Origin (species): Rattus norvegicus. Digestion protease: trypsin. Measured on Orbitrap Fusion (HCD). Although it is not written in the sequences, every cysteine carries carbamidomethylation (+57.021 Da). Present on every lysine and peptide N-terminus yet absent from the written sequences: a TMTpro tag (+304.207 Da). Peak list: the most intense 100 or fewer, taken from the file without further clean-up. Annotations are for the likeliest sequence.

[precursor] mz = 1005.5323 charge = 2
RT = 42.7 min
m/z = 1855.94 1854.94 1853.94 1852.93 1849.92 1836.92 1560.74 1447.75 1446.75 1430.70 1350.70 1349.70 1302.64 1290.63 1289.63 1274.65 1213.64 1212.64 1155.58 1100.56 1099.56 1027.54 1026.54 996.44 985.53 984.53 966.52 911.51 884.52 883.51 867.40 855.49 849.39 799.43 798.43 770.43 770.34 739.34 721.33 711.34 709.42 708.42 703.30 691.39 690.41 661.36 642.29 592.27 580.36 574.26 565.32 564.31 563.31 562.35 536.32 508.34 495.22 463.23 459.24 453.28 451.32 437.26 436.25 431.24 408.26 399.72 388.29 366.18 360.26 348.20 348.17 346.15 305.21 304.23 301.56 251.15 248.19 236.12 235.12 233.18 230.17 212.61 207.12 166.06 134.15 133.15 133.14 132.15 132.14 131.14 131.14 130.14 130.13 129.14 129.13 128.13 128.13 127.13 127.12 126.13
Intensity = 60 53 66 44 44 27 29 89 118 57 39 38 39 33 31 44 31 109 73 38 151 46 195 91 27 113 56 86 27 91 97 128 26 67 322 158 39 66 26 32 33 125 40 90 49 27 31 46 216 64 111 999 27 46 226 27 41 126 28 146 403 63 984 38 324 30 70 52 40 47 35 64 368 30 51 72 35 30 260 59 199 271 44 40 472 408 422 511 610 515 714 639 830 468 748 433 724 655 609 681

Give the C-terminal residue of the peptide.
Residue: lysine (K).

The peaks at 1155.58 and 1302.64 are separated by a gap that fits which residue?
The spacing comes out at 147.06. That corresponds to phenylalanine (F), residue mass 147.07.

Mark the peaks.
- reporter ion, 126.13
- reporter ion, 127.12
- reporter ion, 127.13
- reporter ion, 128.13
- reporter ion, 128.13
- reporter ion, 129.13
- reporter ion, 129.14
- reporter ion, 130.13
- reporter ion, 130.14
- reporter ion, 131.14
- reporter ion, 131.14
- reporter ion, 132.14
- reporter ion, 132.15
- reporter ion, 133.14
- reporter ion, 133.15
- reporter ion, 134.15
- int. PH-CO, 207.12
- int. PH, 235.12
- int. PH isotope, 236.12
- int. HL, 251.15
- cleaved tag, 305.21
- int. PHL, 348.20
- int. HLD, 366.18
- a1, 408.26
- b1, 436.25
- b1 isotope, 437.26
- y1, 451.32
- int. PHLD, 463.23
- int. HLDE, 495.22
- a2, 536.32
- y2-H2O, 562.35
- b2, 564.31
- b2 isotope, 565.32
- y2, 580.36
- int. PHLDE, 592.27
- b3, 661.36
- y3-H2O, 690.41
- y3-NH3, 691.39
- y3, 708.42
- y3 isotope, 709.42
- int. PHLDEF, 739.34
- a4, 770.43
- b4, 798.43
- b4 isotope, 799.43
- y4, 855.49
- a5, 883.51
- a5 isotope, 884.52
- b5, 911.51
- y5-H2O, 966.52
- y5, 984.53
- y5 isotope, 985.53
- b6, 1026.54
- b6 isotope, 1027.54
- y6, 1099.56
- y6 isotope, 1100.56
- b7, 1155.58
- y7, 1212.64
- y7 isotope, 1213.64
- a8, 1274.65
- b8, 1302.64
- y8, 1349.70
- y8 isotope, 1350.70
- b9, 1430.70
- y9, 1446.75
- y9 isotope, 1447.75

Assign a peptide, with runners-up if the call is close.
MQPHLDEFQEK
Confidence in the match: 99%